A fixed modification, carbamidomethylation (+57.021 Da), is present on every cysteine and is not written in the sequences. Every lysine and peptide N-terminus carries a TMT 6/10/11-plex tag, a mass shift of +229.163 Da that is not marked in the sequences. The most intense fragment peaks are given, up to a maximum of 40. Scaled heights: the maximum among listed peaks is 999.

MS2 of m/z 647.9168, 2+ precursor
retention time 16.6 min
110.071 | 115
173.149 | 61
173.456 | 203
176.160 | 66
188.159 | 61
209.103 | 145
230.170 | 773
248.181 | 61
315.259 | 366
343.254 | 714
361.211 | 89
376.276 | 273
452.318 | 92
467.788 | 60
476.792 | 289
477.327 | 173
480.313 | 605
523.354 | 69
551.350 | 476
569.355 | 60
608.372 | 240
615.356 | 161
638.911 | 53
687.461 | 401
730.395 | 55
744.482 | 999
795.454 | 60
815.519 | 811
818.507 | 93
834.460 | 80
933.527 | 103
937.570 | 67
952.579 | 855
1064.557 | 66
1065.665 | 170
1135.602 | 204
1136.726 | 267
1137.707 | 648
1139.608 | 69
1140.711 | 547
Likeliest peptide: IHAGPITK
Confidence: 99%
Calculated monoisotopic mass: 1293.8175 Da
Precursor mass error: +1.2 ppm
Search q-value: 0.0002
Source protein: 26S proteasome regulatory subunit 10B (PSMC6, P62333)
Residues: 315-322
Taxon: Homo sapiens
Observed mass: 1293.819 Da
Order not fixed by the main ion series: P5-I6
Assignments:
110.071 → immonium H
209.103 → int. HA
230.170 → intact tag
315.259 → a1
343.254 → b1
376.276 → y1
452.318 → a2
467.788 → y7-18(2+)
476.792 → y7(2+)
477.327 → y2
480.313 → b2
523.354 → a3
551.350 → b3
608.372 → b4
638.911 → parent-18(2+)
687.461 → y4
744.482 → y5
815.519 → y6
818.507 → b6
952.579 → y7

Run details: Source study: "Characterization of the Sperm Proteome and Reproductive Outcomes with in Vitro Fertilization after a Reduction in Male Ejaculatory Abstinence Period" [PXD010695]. The sample was taken from Homo sapiens. Sample details: material: sperm from semen; clinical group: normal. The proteins were cleaved with trypsin. The fragmentation method was HCD, and the measurements were made on Orbitrap Fusion.